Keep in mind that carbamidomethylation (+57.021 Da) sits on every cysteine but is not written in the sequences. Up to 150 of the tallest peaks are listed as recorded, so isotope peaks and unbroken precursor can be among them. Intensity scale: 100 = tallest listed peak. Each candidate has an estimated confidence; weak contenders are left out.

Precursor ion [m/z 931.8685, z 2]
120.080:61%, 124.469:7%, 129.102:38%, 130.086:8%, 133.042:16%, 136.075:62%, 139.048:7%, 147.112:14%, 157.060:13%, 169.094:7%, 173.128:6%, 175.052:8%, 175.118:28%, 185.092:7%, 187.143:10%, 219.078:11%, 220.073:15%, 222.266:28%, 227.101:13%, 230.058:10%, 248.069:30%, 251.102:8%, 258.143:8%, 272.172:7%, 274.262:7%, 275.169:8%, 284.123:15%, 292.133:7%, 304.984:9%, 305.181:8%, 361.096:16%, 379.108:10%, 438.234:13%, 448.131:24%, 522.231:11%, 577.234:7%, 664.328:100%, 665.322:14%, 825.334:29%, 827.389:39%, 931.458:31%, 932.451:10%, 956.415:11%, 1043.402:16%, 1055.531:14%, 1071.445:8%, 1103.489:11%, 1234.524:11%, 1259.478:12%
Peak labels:
  147.112 y1+
  275.169 y2+
  438.234 y3+
  664.328 y5+
  827.389 y6+
  1103.489 y8+
  1234.524 y9+
  248.069 b2+
  379.108 b3+
  129.102 y1-H2O+
  130.086 y1-NH3+
  258.143 y2-NH3+
  230.058 b2-H2O+
  361.096 b3-H2O+
  448.131 b4-H2O+
  133.042 a1+
  220.073 a2+
  219.078 int SM
  227.101 int PE
  251.102 int SY
  120.080 imm. F
  136.075 imm. Y
Best candidate: CSMSYMFEYPEYQK (prob. 99%)
Precursor error: -7.3 ppm; Explained intensity: 61%; Bonds covered: 9 of 13; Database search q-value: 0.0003; From protein: GPI inositol-deacylase (Pgap1, Q3UUQ7); Residues: 37-50; Stretches of unproven order: C1-S2, S4-Y5, F7-E8, P10-E11

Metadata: Organism of origin: Mus musculus. The sample: material: male germ cells; fraction: fraction 2. The digesting enzyme was trypsin. Acquisition: HCD on Q Exactive HF.